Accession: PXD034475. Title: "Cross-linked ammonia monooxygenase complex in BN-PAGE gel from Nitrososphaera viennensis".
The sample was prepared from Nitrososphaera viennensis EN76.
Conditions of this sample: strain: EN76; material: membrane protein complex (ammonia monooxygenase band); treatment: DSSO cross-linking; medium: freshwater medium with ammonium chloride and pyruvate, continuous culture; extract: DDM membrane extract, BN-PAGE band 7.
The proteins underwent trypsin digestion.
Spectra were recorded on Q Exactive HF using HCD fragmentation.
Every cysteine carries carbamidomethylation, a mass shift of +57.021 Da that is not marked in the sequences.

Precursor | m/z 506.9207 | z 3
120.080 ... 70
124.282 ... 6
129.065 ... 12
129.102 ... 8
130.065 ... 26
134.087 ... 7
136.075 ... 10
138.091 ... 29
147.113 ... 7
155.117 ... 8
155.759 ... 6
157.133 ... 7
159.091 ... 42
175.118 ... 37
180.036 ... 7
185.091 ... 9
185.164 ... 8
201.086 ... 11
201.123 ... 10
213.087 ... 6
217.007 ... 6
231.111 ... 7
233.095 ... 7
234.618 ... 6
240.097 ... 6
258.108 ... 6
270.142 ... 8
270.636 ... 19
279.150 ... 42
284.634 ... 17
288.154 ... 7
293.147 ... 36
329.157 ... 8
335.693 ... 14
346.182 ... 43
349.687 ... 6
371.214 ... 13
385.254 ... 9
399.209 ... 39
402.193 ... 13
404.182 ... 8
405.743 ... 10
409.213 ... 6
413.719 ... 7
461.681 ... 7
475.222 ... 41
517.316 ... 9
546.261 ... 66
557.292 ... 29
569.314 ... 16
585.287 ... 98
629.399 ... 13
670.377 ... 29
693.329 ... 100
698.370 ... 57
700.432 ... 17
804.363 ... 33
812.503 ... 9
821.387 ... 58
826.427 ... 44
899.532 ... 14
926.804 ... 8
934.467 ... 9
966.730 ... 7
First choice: RNQWIQFAEGNR [very high, 99%]
Mods: none; Formula: C66H99N23O19; Calculated mass: 1517.7488 Da; Backbone bonds with an ion: 8 of 11; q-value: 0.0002; Species: Nitrososphaera viennensis; Neutral mass: 1517.740 Da; Order not fixed by the main ion series: R1-Q3, G10-N11
Labelled peaks: {"120.080": "imm F", "159.091": "imm W", "175.118": "y1", "201.086": "int. AE", "240.097": "int. AEG-H2O", "258.108": "int. AEG", "284.634": "b4-NH3++", "293.147": "b4++", "329.157": "y3-NH3", "346.182": "y3", "349.687": "b5++", "371.214": "a3", "399.209": "b3", "402.193": "y7-H2O++", "413.719": "b6++", "475.222": "y4", "546.261": "y5", "557.292": "a4", "585.287": "b4", "670.377": "a5", "693.329": "y6", "698.370": "b5", "804.363": "y7-NH3", "821.387": "y7", "826.427": "b6", "934.467": "y8"}